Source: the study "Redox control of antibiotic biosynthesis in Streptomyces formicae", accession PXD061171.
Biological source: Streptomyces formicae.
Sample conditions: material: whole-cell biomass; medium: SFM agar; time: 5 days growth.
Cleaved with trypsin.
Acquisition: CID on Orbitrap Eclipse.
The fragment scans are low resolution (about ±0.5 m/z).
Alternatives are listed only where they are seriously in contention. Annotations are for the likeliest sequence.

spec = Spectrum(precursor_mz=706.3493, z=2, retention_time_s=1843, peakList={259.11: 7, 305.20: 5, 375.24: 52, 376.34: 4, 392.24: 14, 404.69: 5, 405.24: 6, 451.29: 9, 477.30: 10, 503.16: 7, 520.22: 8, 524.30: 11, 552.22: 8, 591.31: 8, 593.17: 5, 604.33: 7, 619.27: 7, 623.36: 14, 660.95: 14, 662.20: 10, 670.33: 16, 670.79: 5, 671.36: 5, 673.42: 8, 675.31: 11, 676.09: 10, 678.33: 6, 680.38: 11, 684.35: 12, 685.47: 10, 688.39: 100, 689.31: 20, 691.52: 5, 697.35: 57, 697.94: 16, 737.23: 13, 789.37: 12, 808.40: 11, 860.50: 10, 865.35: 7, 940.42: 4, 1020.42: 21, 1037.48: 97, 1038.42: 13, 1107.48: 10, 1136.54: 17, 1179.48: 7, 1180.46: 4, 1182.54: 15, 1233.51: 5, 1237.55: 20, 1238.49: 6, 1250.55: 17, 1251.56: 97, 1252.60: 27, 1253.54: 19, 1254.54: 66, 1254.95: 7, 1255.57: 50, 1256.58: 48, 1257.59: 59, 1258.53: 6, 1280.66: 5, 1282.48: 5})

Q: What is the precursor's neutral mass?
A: 1410.684 Da; that is (m/z − 1.00728) times 2.

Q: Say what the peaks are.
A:
375.24	y3
604.33	y6
675.31	y7
789.37	y9
860.50	y10
1020.42	y11
392.24	b1
552.22	b2
623.36	b3
680.38	b4
737.23	b5
808.40	b6
865.35	b7
1037.48	b9
1136.54	b10
1237.55	b11
259.11	y2-NH3
662.20	b4-H2O
524.30	a2
697.35	parent-H2O++
376.34	y3 13C
1038.42	b9 13C
1238.49	b11 13C

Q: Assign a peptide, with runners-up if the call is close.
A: [TMTpro]-SC[Carbamidomethyl]AGGAGGDVTR (99%)

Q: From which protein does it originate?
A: Leucine-binding protein domain-containing protein (KY5_1646c, A0A291Q5E5), residues 354 to 365.